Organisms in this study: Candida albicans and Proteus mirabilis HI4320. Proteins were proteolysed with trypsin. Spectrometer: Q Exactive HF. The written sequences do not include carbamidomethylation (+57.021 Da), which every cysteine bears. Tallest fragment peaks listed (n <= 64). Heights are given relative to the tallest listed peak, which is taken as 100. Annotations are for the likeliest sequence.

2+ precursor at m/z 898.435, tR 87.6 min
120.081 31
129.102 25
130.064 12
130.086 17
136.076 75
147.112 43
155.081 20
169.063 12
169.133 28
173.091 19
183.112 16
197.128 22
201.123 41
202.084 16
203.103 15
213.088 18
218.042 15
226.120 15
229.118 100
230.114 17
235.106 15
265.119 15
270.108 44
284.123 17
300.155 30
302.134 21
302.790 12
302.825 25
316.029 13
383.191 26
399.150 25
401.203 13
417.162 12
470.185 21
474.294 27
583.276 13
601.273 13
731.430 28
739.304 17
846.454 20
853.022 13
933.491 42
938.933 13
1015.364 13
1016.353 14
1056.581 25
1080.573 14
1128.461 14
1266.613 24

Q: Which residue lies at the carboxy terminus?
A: That is lysine (K).

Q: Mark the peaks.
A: 120.081 [immonium F], 129.102 [y1-H2O], 130.086 [y1-NH3], 147.112 [y1], 155.081 [int(AT-H2O)], 173.091 [int(AT)], 201.123 [a2], 229.118 [b2], 235.106 [int(FS)], 284.123 [int(ATE-H2O)], 300.155 [b3], 302.134 [int(ATE)], 383.191 [b4-H2O], 401.203 [b4], 417.162 [int(DATE)], 474.294 [y4], 583.276 [b6-H2O], 731.430 [y7], 846.454 [y8], 933.491 [y9], 1266.613 [y12]

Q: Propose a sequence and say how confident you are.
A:
1. LDATEADFSN[+0.9840]GTVEVVK, 99%

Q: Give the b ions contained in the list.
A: b2, b3 and b4.

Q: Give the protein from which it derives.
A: Exported protein (PMI1454, B4EX89, Proteus mirabilis), residues 69 to 85.

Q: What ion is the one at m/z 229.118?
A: m/z 229.118 represents b2, namely the first 2 residues (LD), charge 1+.

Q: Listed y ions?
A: y1, y4, y7, y8, y9 and y12.